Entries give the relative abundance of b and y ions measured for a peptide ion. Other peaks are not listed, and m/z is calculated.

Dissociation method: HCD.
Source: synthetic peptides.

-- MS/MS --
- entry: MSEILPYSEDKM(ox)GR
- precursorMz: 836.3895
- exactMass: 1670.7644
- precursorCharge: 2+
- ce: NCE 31
{175.1190, 1} y1
{219.0798, 6} b2
{232.1404, 1} y2
{348.1224, 46} b3
{419.6898, 1} y7^2
{461.2065, 35} b4
{507.2708, 7} y4
{549.7479, 32} y9^2
{574.2905, 7} b5
{606.2899, 13} y10^2
{622.2977, 3} y5
{662.8319, 1} y11^2
{727.3532, 1} y12^2
{751.3403, 2} y6
{770.8692, 3} y13^2
{838.3723, 7} y7
{1001.4357, 6} y8
{1098.4884, 100} y9
{1211.5725, 15} y10
{1324.6566, 2} y11

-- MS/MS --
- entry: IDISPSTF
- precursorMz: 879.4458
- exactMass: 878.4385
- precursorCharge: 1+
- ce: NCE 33
{166.0863, 9} y1
{229.1183, 18} b2
{267.1339, 39} y2
{342.2024, 13} b3
{354.1660, 14} y3
{429.2344, 13} b4
{451.2187, 100} y4
{526.2871, 3} b5
{538.2507, 24} y5
{613.3192, 2} b6
{714.3668, 1} b7

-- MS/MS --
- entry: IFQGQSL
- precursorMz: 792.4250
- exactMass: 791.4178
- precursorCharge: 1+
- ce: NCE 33
{132.1019, 17} y1
{219.1339, 49} y2
{261.1598, 100} b2
{347.1925, 21} y3
{389.2183, 80} b3
{404.2140, 13} y4
{446.2398, 38} b4
{532.2725, 30} y5
{574.2984, 16} b5
{661.3304, 15} b6
{679.3409, 13} y6

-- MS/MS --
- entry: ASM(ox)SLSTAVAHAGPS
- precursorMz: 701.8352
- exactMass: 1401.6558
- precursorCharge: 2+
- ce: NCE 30
{159.0764, 4} b2
{203.1026, 20} y2
{260.1241, 8} y3
{306.1118, 12} b3
{331.1612, 5} y4
{393.1439, 20} b4
{468.2201, 24} y5
{506.2279, 9} b5
{539.2573, 31} y6
{549.2829, 2} y12^2
{593.2599, 4} b6
{622.8006, 4} y13^2
{638.3256, 39} y7
{649.3139, 1} b14^2
{666.3167, 2} y14^2
{709.3628, 26} y8
{765.3447, 1} b8
{810.4105, 34} y9
{864.4131, 2} b9
{897.4424, 100} y10
{1010.5266, 20} y11
{1072.5092, 1} b11
{1097.5586, 29} y12
{1143.5463, 2} b12
{1200.5677, 5} b13
{1244.5940, 1} y13

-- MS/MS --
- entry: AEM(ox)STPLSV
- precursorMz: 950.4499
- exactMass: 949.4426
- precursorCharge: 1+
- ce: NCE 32
{201.0870, 16} b2
{205.1183, 17} y2
{318.2024, 9} y3
{348.1224, 51} b3
{415.2551, 100} y4
{435.1544, 7} b4
{516.3028, 9} y5
{536.2021, 7} b5
{633.2549, 1} b6
{746.3389, 2} b7

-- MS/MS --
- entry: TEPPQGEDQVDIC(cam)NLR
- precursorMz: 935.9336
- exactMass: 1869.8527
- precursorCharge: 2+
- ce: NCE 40
{175.1190, 30} y1
{231.0975, 15} b2
{288.2030, 11} y2
{402.2459, 10} y3
{562.2766, 25} y4
{675.3607, 100} y5
{772.3621, 12} y13^2
{790.3876, 50} y6
{820.8885, 18} y14^2
{889.4560, 23} y7
{1017.5146, 46} y8
{1132.5415, 26} y9
{1261.5841, 11} y10
{1318.6056, 52} y11
{1446.6642, 9} y12
{1543.7169, 18} y13